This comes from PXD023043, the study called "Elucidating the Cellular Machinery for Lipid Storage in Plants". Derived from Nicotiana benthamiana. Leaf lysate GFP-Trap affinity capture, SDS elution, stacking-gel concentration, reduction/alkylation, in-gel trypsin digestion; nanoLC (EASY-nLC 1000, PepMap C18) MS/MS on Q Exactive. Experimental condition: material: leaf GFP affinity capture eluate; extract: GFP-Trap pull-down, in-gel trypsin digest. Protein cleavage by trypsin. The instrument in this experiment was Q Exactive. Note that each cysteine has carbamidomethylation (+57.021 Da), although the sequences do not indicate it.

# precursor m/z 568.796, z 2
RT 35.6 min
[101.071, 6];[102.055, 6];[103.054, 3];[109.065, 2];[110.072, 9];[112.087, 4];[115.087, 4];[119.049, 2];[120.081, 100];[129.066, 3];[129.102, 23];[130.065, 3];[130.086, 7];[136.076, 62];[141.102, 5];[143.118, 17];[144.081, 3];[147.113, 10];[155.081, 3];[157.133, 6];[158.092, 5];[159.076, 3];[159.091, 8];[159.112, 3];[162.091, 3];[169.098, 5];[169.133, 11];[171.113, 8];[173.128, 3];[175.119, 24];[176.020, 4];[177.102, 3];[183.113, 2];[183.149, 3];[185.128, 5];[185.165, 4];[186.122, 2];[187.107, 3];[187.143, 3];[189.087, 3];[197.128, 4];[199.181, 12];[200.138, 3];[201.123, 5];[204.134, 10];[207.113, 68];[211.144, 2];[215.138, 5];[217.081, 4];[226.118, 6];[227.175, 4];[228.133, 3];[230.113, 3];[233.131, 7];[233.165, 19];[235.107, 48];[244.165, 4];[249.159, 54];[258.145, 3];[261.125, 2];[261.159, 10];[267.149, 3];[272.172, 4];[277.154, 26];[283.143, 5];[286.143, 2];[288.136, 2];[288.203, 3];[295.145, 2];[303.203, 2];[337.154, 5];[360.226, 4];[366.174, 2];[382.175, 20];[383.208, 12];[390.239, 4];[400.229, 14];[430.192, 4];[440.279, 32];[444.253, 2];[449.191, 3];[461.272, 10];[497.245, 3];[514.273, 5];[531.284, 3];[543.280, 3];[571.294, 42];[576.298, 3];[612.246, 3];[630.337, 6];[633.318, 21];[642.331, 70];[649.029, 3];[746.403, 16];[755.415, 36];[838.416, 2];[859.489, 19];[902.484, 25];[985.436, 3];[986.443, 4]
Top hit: SFFLAGNPQR
Assignment confidence: 99%
PTMs: none
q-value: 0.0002
Precursor neutral mass: 1135.577 Da
Annotation:
| m/z | ion |
|---|---|
| 101.071 | imm(Q) |
| 112.087 | imm(R-NH3) |
| 120.081 | imm(F) |
| 129.066 | internal AG |
| 157.133 | internal LA-CO |
| 158.092 | y1-NH3 |
| 175.119 | y1 |
| 185.128 | internal LA |
| 207.113 | a2 |
| 226.118 | internal PQ |
| 233.165 | internal FL-CO |
| 235.107 | b2 |
| 261.159 | internal FL |
| 267.149 | internal FF-CO |
| 295.145 | internal FF |
| 382.175 | b3 |
| 400.229 | y3 |
| 497.245 | y4-NH3 |
| 514.273 | y4 |
| 571.294 | y5 |
| 642.331 | y6 |
| 755.415 | y7 |
| 902.484 | y8 |